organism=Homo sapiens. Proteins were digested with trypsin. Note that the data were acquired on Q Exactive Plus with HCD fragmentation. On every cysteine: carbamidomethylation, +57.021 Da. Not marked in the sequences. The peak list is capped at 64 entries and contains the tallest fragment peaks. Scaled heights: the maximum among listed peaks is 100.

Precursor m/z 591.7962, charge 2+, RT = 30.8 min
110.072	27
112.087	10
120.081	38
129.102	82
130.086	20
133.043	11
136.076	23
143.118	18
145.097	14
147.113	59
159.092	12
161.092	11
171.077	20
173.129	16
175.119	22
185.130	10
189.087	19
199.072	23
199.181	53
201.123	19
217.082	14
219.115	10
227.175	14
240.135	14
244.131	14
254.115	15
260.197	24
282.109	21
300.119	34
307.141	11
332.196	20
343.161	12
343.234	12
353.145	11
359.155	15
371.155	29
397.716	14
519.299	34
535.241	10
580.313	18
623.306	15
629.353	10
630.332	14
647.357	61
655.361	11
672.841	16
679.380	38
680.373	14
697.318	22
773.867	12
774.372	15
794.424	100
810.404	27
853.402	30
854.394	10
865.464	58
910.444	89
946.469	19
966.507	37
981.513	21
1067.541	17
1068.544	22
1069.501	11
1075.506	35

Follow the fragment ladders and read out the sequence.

Precursor (2+) at m/z 591.7962: neutral mass 1181.578 Da.

Stepping through the y ions from the C-terminus, beginning from water plus a proton (19.018):
y1 147.113: +128.095 = K
y2 260.197: +113.084 = L/I
y4 519.299: +259.102 = a gap, perhaps C(+57.02) + V, or M + Q
y5 647.357: +128.058 = Q
y6 794.424: +147.067 = F
y7 865.464: +71.040 = A
y8 966.507: +101.043 = T
The whole peptide (MH+) lies 216.08 above the last y ion, matching a gap, perhaps D + T, or E + S

Together the steps give [216.08 Da]TAFQ[259.102 Da]LK, with each open stretch written as its mass. Read L as L or I.

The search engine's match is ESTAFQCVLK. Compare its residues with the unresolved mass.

216.08 Da is ES, whose residues add up to 216.075.
259.102 Da is C(cam)V, whose residues add up to 259.099.
Total: 1181.575 Da calculated, 1181.578 Da from the precursor.

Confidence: firm
Marked peaks:
y_1 +K 147.113
y_2 +L 260.197
y_4 +CV 519.299
y_5 +Q 647.357
y_6 +F 794.424
y_6++ 397.716
y_7 +A 865.464
y_8 +T 966.507
b_2 +ES 217.082
y_1-H2O 129.102
y_1-NH3 130.086
y_5-NH3 630.332
b_2-H2O 199.072
b_3-H2O 300.119
b_4-H2O 371.155
a_2 189.087
immonium F 120.081
immonium C(cam) 133.043